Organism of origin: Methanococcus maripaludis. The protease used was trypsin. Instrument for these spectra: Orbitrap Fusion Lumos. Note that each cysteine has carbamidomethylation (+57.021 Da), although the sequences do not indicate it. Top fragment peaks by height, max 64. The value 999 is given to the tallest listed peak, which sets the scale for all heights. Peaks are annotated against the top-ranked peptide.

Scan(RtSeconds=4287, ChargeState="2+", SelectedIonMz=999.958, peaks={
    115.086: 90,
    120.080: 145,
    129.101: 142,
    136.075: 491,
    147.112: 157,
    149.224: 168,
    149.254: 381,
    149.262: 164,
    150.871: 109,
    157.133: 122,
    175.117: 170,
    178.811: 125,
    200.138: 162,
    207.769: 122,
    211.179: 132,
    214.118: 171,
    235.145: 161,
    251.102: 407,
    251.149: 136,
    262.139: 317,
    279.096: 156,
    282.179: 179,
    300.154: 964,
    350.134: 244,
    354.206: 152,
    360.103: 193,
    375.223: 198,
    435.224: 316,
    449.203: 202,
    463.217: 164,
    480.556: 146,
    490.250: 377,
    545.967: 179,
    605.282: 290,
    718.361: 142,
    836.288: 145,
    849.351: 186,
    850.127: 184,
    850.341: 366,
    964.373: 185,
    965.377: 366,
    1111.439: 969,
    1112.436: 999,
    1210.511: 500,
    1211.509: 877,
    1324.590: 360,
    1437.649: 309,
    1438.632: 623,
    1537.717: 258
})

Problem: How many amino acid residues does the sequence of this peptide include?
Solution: The peptide is 17 residues long.

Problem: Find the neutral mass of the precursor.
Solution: Neutral mass = 2 × (m/z − 1.00728) = 1997.901 Da.

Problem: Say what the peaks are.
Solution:
| m/z | ion |
|---|---|
| 147.112 | y1 |
| 262.139 | y2 |
| 375.223 | y3 |
| 490.250 | y4 |
| 605.282 | y5 |
| 849.351 | y7 |
| 964.373 | y8 |
| 1111.439 | y9 |
| 1210.511 | y10 |
| 1437.649 | y12 |
| 300.154 | b3 |
| 463.217 | b4 |
| 129.101 | y1-H2O |
| 157.133 | a2 |
| 435.224 | a4 |
| 350.134 | int ADY |
| 360.103 | int DDE |
| 449.203 | int ADYV |
| 120.080 | F immonium |
| 136.075 | Y immonium |
| 1112.436 | y9 isotope |

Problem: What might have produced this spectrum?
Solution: IADYVNLVFDDEDDLDK, high, 99%

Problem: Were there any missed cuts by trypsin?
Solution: The peptide contains none.

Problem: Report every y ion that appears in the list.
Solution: y1, y2, y3, y4, y5, y7, y8, y9, y10 and y12.

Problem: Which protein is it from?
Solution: S-layer protein (TIGR01564 family) (HNP85_000223, A0A8T4CJ60), residues 402 to 418 (other genes whose proteins hold it: 11).

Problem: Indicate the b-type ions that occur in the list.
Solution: b3 and b4.